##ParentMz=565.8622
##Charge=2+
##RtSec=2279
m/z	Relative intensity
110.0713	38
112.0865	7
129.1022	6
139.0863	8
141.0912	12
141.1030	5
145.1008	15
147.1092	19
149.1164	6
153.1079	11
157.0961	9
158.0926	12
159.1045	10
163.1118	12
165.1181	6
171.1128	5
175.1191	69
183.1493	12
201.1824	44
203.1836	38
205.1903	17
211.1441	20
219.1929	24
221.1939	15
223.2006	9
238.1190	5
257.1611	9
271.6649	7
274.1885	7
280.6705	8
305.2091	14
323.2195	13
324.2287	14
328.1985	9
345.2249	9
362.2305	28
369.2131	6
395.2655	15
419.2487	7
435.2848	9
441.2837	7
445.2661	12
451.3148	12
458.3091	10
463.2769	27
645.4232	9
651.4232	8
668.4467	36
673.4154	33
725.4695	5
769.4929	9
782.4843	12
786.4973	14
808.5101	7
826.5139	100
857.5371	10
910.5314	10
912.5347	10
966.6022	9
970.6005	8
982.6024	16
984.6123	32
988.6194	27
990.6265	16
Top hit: [iTRAQ8plex]-GTPLLAVR [almost certain, 99%]
Elemental formula: C44[13C]7H91N14[15N]O13; Monoisotopic mass: 1129.7126 Da; Matched intensity: 35%; Bonds covered: 6 of 7; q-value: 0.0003; Precursor neutral mass: 1129.710 Da
Peak assignments: [(112.0865, "imm R-17"), (158.0926, "y1-17"), (175.1191, "y1"), (257.1611, "y2-17"), (274.1885, "y2"), (324.2287, "internal-PLL"), (328.1985, "y3-17"), (345.2249, "y3"), (362.2305, "b1"), (395.2655, "internal-PLLA"), (435.2848, "a2"), (441.2837, "y4-17"), (445.2661, "b2-18"), (458.3091, "y4"), (463.2769, "b2"), (645.4232, "a4"), (651.4232, "y6-17"), (668.4467, "y6"), (673.4154, "b4"), (769.4929, "y7"), (786.4973, "b5"), (857.5371, "b6")]

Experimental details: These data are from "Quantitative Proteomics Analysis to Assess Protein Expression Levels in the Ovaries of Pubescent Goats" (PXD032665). Sample origin: Capra hircus. The peptides result from digestion with trypsin. Mass spectrometer used: Q Exactive HF.